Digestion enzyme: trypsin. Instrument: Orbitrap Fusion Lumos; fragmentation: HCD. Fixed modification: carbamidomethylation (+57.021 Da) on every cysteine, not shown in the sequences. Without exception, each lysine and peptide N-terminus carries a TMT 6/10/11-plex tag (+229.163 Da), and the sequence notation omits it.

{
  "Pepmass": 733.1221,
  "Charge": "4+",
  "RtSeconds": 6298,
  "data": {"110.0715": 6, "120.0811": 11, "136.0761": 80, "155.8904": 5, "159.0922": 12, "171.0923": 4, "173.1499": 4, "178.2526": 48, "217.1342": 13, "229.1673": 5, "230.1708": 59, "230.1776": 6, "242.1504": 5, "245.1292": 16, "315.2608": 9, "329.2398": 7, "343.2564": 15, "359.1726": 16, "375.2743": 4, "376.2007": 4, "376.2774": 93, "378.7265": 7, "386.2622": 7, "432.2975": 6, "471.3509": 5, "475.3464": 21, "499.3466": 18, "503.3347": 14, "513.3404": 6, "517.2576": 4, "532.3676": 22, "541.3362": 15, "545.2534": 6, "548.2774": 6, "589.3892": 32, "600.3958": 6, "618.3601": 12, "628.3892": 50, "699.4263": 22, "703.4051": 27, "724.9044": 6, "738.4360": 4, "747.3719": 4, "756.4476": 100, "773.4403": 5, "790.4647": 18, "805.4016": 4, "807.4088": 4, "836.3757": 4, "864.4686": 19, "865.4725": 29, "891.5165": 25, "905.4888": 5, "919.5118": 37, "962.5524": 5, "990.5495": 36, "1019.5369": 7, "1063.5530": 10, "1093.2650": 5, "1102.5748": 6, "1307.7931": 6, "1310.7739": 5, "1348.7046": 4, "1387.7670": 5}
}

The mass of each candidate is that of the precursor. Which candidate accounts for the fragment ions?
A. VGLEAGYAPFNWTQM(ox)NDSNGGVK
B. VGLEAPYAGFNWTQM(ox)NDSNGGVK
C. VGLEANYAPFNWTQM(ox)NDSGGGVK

The answer is VGLEAGYAPFNWTQM(ox)NDSNGGVK, option A.

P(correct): 99%
Annotation: 120.0811 = F immonium | 136.0761 = Y immonium | 159.0922 = W immonium | 217.1342 = int PF-CO | 230.1708 = tag ion | 245.1292 = int PF | 329.2398 = b1 | 359.1726 = int PFN | 376.2774 = y1 | 386.2622 = b2 | 471.3509 = a3 | 475.3464 = y2 | 499.3466 = b3 | 532.3676 = y3 | 545.2534 = int PFNW | 589.3892 = y4 | 600.3958 = a4 | 628.3892 = b4 | 699.4263 = b5 | 738.4360 = b6-H2O | 756.4476 = b6 | 773.4403 = y6-NH3 | 790.4647 = y6 | 891.5165 = a7 | 905.4888 = y7 | 919.5118 = b7 | 962.5524 = a8 | 990.5495 = b8 | 1019.5369 = y8 | 1102.5748 = y9-CH4SO | 1348.7046 = b11